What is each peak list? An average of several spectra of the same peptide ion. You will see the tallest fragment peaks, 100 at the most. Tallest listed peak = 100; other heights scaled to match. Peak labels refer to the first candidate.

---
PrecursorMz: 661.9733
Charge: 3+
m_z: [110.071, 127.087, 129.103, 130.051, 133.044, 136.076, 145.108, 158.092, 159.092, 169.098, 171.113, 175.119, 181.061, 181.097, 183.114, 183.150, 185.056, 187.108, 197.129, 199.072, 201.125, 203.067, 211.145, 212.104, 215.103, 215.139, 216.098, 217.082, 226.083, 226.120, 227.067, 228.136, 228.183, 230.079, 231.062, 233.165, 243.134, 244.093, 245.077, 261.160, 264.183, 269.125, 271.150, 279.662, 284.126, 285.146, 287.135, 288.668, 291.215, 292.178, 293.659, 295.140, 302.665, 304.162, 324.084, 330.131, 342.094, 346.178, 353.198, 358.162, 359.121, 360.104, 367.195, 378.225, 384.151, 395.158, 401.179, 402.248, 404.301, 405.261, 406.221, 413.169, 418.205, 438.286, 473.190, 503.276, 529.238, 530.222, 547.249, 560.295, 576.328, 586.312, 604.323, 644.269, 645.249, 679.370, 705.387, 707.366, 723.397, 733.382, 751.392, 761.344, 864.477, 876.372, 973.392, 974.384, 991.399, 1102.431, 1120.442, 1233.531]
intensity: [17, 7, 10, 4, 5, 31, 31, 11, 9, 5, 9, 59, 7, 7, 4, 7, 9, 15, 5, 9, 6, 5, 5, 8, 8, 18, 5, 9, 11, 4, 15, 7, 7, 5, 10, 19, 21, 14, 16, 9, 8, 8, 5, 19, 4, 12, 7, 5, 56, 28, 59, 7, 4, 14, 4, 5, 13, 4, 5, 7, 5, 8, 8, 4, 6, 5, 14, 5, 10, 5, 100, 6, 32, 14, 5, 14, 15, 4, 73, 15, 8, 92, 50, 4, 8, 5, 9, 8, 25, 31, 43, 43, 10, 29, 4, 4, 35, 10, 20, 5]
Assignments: y1 +R 175.119, y2 +E 304.162, y3 +N 418.205, y4 +E 547.249, y6 +VD 761.344, y7 +D 876.372, y8 +D 991.399, y9 +E 1120.442, y10 +L 1233.531, b1 +(+144.10)-F 292.178, b2 +N 406.221, b3 +P 503.276, b4 +T 604.323, b5 +F 751.392, b6 +L 864.477, y1-NH3 158.092, y2-NH3 287.135, y3-NH3 401.179, y4-H2O 529.238, y4-NH3 530.222, y5-H2O 644.269, y5-NH3 645.249, y8-H2O 973.392, y9-H2O 1102.431, b4-H2O 586.312, b5-H2O 733.382, a1 264.183, a2 378.225, a4 576.328, a5 723.397, int(DV-CO) 187.108, int(DD-CO) 203.067, int(NP) 212.104, int(DV) 215.103, int(LE-CO) 215.139, int(EN-CO) 216.098, int(ED-CO) 217.082, int(EN-H2O) 226.083, int(ED-H2O) 227.067, int(DD) 231.062, int(FL-CO) 233.165, int(LE) 243.134, int(EN) 244.093, int(ED) 245.077, int(FL) 261.160, int(DDV) 330.131, int(EDD-H2O) 342.094, int(PTF) 346.178, int(LED) 358.162, int(DEN) 359.121, int(EDD) 360.104, int(LEDD) 473.190, cleaved tag 145.108, y8-H2O M+1 974.384
Proposed sequence: (+144.10)-FNPTFLEDDVDENER [99%]
Modifications: an iTRAQ 4-plex tag on the N-terminus
Molecular formula: C83[13C]3H126N21[15N]O32
Theoretical neutral mass: 1982.8979 Da
Matched intensity: 70%
Backbone bonds with an ion: 13 of 14
Order not shown by the fragments: V10-D11

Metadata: The sample is from Plasmodium falciparum. How were the ions fragmented? By HCD.